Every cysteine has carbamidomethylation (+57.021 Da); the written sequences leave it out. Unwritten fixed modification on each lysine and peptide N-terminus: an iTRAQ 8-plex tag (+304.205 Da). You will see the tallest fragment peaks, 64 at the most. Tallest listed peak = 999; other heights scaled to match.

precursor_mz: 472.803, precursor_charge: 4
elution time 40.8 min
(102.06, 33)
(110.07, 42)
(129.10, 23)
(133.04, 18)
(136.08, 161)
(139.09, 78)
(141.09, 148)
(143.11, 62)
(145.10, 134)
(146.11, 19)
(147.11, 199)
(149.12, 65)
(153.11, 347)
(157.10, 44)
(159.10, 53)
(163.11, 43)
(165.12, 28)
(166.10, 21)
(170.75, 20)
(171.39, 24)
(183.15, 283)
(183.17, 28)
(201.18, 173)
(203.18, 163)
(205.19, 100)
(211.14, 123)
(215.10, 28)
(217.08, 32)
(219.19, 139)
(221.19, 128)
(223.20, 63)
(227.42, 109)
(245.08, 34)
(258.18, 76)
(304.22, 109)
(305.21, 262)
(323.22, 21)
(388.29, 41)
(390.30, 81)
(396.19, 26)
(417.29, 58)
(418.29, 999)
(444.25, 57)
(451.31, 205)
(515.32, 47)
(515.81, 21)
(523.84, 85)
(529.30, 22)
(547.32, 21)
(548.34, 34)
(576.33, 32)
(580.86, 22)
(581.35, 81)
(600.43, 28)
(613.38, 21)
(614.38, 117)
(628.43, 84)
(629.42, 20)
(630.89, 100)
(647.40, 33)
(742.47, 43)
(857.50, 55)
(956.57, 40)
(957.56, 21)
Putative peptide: LPIVDKYK (0.99)
Molecular formula: C68[13C]21H150N19[15N]3O21
Theoretical neutral mass: 1887.1961 Da
Matched intensity: 38%
Backbone bonds with an ion: 6 of 7
Measured neutral mass: 1887.183 Da
Fragment annotation:
b1+: 418.29
cleaved tag: 305.21
y1+: 451.31
imm(Y): 136.08
y2+: 614.38
y5++: 630.89
y3++: 523.84
b3+: 628.43
y4++: 581.35
a1+: 390.30
int(VDK): 647.40
a3+: 600.43

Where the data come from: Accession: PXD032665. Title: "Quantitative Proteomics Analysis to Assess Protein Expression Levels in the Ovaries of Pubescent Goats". The sample was taken from Capra hircus. Experimental condition: strain: Anhui white goat; material: ovary; itraq mix: prepubertal and pubertal ovaries. Protease: trypsin. Acquired on Q Exactive HF.